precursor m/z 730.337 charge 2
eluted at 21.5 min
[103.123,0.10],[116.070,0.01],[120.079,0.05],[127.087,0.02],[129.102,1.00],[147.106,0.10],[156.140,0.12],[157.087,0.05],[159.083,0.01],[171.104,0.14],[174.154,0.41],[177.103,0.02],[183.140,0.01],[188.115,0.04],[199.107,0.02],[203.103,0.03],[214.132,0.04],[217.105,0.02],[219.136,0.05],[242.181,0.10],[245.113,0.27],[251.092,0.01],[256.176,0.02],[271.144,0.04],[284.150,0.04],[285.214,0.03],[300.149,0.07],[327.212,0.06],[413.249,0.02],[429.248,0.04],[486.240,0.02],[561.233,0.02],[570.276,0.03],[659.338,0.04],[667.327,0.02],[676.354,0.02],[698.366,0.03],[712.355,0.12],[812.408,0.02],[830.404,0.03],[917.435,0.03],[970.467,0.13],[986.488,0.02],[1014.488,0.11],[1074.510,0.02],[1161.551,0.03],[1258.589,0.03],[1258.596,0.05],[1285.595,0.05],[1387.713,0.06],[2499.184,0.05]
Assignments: 245.113 -> y2; 570.276 -> y5; 698.366 -> y6; 812.408 -> y7; 1074.510 -> y9; 1161.551 -> y10; 1258.596 -> y11; 120.079 -> imm. F
Rank 1: NSPSDFNKPDLPE
How sure: 90%
Modifications: none
Elemental formula: C63H94N16O24
Calculated mass: 1458.6627 Da
Share of listed intensity explained: 13%
Bonds covered: 7 of 12
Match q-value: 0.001
Neutral mass: 1458.659 Da
Termini: one end was not made by the enzyme
Residues whose order the peaks leave open: N1-S2, D5-F6, P9-L11, P12-E13

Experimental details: Digestion of the proteins employed trypsin.